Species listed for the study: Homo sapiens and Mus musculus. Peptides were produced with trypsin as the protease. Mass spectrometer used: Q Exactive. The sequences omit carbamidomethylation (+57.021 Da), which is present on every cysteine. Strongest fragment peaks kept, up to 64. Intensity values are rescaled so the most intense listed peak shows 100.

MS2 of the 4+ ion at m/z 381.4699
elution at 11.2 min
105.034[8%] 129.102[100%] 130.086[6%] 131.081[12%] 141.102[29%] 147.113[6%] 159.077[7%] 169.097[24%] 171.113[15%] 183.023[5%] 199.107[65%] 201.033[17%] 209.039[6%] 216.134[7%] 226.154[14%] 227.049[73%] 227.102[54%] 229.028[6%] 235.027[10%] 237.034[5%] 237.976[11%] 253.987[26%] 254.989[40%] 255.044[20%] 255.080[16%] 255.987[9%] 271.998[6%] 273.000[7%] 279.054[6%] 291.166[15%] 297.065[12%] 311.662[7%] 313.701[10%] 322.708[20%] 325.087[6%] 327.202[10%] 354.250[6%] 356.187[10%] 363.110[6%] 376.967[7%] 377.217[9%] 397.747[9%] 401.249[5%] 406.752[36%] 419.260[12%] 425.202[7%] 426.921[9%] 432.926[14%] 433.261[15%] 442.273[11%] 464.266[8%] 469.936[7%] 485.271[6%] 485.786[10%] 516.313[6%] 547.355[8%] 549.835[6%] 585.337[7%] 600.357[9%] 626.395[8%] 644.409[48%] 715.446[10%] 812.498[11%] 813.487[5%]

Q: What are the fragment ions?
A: 147.11 (y1) | 291.17 (y3) | 419.26 (y4) | 547.36 (y5) | 644.41 (y6) | 322.71 (y6^2) | 715.45 (y7) | 812.50 (y8) | 406.75 (y8^2) | 442.27 (y9^2) | 485.79 (y10^2) | 549.84 (y11^2) | 600.36 (y12^2) | 432.93 (y13^3) | 227.10 (b2) | 425.20 (b4) | 356.19 (b7^2) | 129.10 (y1-H2O) | 130.09 (y1-NH3) | 216.13 (y2-H2O) | 401.25 (y4-H2O) | 626.40 (y6-H2O) | 313.70 (y6-H2O^2) | 397.75 (y8-H2O^2) | 433.26 (y9-H2O^2) | 311.66 (b6-H2O^2) | 199.11 (a2) | 376.97 (p-H2O^4) | 377.22 (p-NH3^4) | 131.08 (internal SA-CO) | 141.10 (internal AP-CO) | 159.08 (internal SA) | 169.10 (internal AP) | 226.15 (internal PK) | 327.20 (internal PTK) | 354.25 (internal PKK) | 485.27 (internal PTKSA)

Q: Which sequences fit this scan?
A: PEPTKSAPAPKKGSK
Est. probability: 99%

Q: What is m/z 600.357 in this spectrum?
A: The annotation at m/z 600.357 is y12^2, which stands for the last 12 residues (TKSAPAPKKGSK), charge 2+.